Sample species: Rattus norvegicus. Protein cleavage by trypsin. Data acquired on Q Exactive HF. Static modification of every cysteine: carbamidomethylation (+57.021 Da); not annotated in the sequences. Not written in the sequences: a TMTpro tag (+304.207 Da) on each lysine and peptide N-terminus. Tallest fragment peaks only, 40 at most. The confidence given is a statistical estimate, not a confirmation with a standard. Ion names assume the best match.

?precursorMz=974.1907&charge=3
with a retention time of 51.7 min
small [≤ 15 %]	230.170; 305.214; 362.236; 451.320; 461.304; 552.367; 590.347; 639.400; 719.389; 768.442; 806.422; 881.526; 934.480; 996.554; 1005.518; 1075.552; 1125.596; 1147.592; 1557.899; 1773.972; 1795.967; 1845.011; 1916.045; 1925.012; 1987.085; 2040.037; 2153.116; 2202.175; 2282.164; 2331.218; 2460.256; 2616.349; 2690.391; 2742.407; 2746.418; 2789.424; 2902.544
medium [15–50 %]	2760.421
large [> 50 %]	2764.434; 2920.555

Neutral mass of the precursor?
The calculation (m/z − 1.00728) × 3 returns 2919.550 Da.

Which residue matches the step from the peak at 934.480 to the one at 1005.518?
The gap equals 71.038 and corresponds to alanine (A), which has a residue mass of 71.037.

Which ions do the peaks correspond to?
451.32	y1 +K
552.37	y2 +T
639.40	y3 +S
768.44	y4 +E
881.53	y5 +L
996.55	y6 +D
1125.60	y7 +E
1557.90	y8 +K
1773.97	y10 +SE
1845.01	y11 +A
1916.05	y12 +A
1987.09	y13 +A
2202.18	y15 +SQ
2331.22	y16 +E
2460.26	y17 +E
362.24	b1 +G
461.30	b2 +V
590.35	b3 +E
719.39	b4 +E
806.42	b5 +S
934.48	b6 +Q
1005.52	b7 +A
1147.59	b9 +AA
1795.97	b12 +SEK
1925.01	b13 +E
2040.04	b14 +D
2153.12	b15 +L
2282.16	b16 +E
2920.56	prec
305.21	intact tag

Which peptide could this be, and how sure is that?
#1 GVEESQAAASEKEDLESTK - 99%

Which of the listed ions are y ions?
y1, y2, y3, y4, y5, y6, y7, y8, y10, y11, y12, y13, y15, y16 and y17.